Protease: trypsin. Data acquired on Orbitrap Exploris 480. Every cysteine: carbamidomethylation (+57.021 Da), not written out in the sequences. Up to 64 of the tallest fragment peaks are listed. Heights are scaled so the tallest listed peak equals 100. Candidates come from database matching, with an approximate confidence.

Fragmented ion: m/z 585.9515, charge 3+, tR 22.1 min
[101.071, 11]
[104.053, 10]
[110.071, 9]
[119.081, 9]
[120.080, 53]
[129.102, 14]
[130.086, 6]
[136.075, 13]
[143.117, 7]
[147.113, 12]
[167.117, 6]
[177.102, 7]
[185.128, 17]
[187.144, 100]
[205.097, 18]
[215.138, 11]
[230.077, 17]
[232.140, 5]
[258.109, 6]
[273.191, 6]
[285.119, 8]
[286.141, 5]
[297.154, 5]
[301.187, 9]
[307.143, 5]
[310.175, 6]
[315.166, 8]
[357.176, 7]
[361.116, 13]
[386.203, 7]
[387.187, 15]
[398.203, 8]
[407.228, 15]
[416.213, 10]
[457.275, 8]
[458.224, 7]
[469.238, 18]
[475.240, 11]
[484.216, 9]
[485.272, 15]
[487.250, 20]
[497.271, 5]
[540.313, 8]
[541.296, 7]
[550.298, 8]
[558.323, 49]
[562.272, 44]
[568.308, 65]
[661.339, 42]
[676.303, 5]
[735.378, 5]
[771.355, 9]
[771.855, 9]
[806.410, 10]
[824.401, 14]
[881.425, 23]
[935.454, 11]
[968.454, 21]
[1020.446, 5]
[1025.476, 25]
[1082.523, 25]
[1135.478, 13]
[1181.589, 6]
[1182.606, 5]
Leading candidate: TLDGGMVFEAGRDPYK - confident
Mods: none
Formula: C77H118N20O25S
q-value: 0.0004
Observed mass: 1754.833 Da
Stretches of unproven order: T1-L2, D3-G4, G5-M6, G11-D13
Interpreted peaks:
ion	m/z
y(1)	147.113
y(2)	310.175
y(3)	407.228
y(6)	735.378
y(7)	806.410
y(8)	935.454
y(9)	1082.523
y(10)	1181.589
y(14)++	771.355
b(2)	215.138
b(4)	387.187
y(1)-H2O	129.102
y(1)-NH3	130.086
a(2)	187.144
internal DGG	230.077
internal EAG	258.109
internal LDG	286.141
internal DGGM	361.116
Imm-M	104.053
Imm-F	120.080
Imm-Y	136.075
y(14)++ iso1	771.855